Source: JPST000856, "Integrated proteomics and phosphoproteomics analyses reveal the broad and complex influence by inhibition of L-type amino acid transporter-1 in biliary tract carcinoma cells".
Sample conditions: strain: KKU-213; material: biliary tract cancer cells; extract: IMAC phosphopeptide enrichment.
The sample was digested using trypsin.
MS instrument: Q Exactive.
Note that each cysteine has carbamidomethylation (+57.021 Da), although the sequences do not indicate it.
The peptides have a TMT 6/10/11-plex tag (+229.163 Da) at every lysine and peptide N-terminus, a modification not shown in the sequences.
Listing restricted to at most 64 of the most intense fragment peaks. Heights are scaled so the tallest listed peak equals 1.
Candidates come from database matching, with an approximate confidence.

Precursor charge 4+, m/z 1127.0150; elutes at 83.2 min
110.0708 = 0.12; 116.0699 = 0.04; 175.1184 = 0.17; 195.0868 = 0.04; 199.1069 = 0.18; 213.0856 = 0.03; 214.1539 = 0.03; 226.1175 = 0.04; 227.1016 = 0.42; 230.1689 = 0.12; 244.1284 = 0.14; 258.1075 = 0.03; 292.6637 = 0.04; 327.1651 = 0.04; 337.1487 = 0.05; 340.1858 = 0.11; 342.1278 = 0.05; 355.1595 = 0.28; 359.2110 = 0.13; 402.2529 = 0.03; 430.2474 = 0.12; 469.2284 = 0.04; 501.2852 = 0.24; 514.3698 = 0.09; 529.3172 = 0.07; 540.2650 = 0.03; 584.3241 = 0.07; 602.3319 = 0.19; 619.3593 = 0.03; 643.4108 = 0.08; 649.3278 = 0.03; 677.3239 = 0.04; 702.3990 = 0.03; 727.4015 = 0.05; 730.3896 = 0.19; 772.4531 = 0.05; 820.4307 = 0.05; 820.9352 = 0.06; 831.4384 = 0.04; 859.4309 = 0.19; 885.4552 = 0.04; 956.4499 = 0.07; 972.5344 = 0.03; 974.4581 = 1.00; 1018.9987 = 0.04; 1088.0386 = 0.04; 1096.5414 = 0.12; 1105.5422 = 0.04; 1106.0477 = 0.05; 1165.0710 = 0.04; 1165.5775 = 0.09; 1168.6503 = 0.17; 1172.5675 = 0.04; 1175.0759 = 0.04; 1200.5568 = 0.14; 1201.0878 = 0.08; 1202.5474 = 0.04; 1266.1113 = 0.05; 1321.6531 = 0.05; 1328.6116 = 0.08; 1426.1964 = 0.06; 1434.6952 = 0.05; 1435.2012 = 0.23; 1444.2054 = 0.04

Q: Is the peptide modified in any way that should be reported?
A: Yes. The peptide carries the following: phosphorylation on S20 and phosphorylation on S22.

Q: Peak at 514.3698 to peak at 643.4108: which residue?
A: The step is 129.0410; glutamate (E) has residue mass 129.0426 and matches it.

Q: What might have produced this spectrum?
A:
  EAATQEDPEQLPELEAHGVS[+79.9663]ES[+79.9663]EGEERPVAEEEILLR | almost certain

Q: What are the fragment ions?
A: 110.0708 immonium H; 175.1184 y1; 195.0868 int(HG); 199.1069 int(PE-CO); 213.0856 int(DP); 226.1175 int(AAT-H2O); 227.1016 int(PE); 230.1689 intact tag; 244.1284 int(AAT); 258.1075 int(QE); 337.1487 int(PEQ-H2O); 340.1858 int(LPE); 342.1278 int(EDP); 355.1595 int(PEQ); 359.2110 b1; 402.2529 a2; 430.2474 b2; 469.2284 int(PELE); 501.2852 b3; 514.3698 y4; 540.2650 int(PELEA); 584.3241 b4-H2O; 602.3319 b4; 643.4108 y5; 677.3239 int(PELEAH); 702.3990 a5; 727.4015 y12++; 730.3896 b5; 772.4531 y6; 820.4307 y14++; 820.9352 y14++ isotope; 831.4384 a6; 859.4309 b6; 956.4499 b7-H2O; 972.5344 y8; 974.4581 b7; 1168.6503 y10; 1200.5568 b9; 1328.6116 b10

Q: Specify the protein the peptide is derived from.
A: U3 small nucleolar RNA-associated protein 14 homolog A (UTP14A, Q9BVJ6), residues 386 to 422.

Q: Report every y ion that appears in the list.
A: y1, y4, y5, y6, y8, y10, y12 and y14.

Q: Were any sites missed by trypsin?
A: None were missed.